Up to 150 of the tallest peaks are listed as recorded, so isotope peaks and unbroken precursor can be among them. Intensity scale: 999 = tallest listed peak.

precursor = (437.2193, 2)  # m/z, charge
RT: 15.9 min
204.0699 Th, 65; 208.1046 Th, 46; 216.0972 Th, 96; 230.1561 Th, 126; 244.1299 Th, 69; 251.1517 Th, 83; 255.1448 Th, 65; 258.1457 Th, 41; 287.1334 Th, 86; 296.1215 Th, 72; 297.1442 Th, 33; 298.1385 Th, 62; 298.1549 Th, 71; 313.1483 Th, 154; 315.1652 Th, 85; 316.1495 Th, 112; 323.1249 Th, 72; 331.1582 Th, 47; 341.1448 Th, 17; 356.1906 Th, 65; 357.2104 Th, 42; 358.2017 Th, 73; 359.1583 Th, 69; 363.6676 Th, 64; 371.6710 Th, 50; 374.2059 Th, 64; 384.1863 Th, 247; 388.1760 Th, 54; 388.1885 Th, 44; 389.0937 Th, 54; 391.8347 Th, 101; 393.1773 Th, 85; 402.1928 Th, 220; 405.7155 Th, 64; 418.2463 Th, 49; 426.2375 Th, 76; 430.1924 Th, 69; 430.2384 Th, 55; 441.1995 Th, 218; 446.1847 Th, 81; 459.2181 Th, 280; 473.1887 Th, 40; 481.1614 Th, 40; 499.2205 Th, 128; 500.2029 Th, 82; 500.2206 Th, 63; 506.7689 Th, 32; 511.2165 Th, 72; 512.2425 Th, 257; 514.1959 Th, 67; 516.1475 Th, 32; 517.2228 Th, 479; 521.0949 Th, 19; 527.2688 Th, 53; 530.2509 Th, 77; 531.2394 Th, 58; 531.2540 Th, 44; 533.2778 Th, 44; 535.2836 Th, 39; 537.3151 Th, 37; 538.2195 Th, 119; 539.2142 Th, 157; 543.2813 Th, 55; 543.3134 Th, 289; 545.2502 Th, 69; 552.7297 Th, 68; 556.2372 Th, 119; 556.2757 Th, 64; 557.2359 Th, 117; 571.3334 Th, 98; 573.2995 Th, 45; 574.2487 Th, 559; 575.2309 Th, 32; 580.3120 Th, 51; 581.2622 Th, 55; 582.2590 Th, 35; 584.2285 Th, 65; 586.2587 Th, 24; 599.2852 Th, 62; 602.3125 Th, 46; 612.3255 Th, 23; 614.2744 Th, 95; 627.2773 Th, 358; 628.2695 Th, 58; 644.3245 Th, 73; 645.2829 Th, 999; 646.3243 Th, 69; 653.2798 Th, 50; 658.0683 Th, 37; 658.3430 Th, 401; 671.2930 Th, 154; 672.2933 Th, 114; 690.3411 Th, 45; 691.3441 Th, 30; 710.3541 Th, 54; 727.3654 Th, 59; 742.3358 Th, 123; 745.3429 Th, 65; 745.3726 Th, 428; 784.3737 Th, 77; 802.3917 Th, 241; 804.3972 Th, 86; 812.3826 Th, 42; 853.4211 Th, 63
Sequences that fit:
#1 AGSDKADPL, probability 99%
PTMs: none
Elemental formula: C36H60N10O15
Calculated mass: 872.4240 Da
Bonds covered: 8 of 8
Protein: Beta-barrel assembly machine (BAM) protein BamF (bamF, A0A0H3C6G4)
Taxon: Caulobacter vibrioides
Specificity: one end was not made by the enzyme
Order not fixed by the main ion series: none
Labelled peaks:
b3	216.0972
internal-SDK-H2O	313.1483
internal-DKA	315.1652
internal-SDK	331.1582
b8(2+)	371.6710
internal-DKAD	430.1924
b5	459.2181
b6-H2O	512.2425
b6	530.2509
b6 isotope	531.2540
y5	543.3134
b7-H2O	627.2773
b7	645.2829
y6	658.3430
y7-H2O	727.3654
b8	742.3358
y7	745.3726
y8	802.3917

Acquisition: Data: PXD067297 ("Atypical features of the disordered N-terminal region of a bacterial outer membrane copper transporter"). The biological material was derived from Caulobacter vibrioides NA1000. Experimental condition: strain: NA1000; medium: PYE. The enzyme used for digestion was trypsin. The experiment used timsTOF Pro as its mass spectrometer.